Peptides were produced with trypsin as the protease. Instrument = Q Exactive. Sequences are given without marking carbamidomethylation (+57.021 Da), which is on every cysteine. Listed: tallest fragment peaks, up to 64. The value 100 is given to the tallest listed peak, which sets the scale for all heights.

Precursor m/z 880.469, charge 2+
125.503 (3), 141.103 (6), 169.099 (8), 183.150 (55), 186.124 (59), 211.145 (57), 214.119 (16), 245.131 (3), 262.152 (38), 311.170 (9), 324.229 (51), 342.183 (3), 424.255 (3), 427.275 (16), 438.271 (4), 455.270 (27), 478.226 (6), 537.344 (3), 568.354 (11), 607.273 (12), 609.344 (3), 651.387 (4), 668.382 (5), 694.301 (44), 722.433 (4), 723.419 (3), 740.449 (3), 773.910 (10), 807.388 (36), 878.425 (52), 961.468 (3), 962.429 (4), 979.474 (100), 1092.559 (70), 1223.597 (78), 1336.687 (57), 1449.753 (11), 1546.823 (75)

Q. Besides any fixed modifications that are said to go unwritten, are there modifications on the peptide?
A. Negative.

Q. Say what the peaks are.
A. 262.152 -> y(2) +SR, 478.226 -> y(4) +TD, 607.273 -> y(5) +E, 694.301 -> y(6) +S, 807.388 -> y(7) +L, 878.425 -> y(8) +A, 979.474 -> y(9) +T, 1092.559 -> y(10) +L, 1223.597 -> y(11) +M, 1336.687 -> y(12) +L, 1449.753 -> y(13) +I, 1546.823 -> y(14) +P, 773.910 -> y(14)^2+, 214.119 -> b(2) +NV, 311.170 -> b(3) +P, 424.255 -> b(4) +I, 537.344 -> b(5) +L, 668.382 -> b(6) +M, 961.468 -> y(9)-H2O, 186.124 -> a(2), 183.150 -> int. PI-CO, 211.145 -> int. PI, 245.131 -> int. LM, 324.229 -> int. PIL, 455.270 -> int. PILM, 568.354 -> int. PILML

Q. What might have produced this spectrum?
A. NVPILMLTALSETDSR (99%)

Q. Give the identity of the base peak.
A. Ion y(9) is the peak at m/z 979.474: the last 9 residues (TALSETDSR), charge 1+.

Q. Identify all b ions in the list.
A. b2, b3, b4, b5 and b6.

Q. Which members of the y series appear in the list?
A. y2, y4, y5, y6, y7, y8, y9, y10, y11, y12, y13 and y14.

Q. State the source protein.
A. Flagellar transcriptional regulator FtcR (BruAb1_1512, Q57BZ4), residues 90 to 105.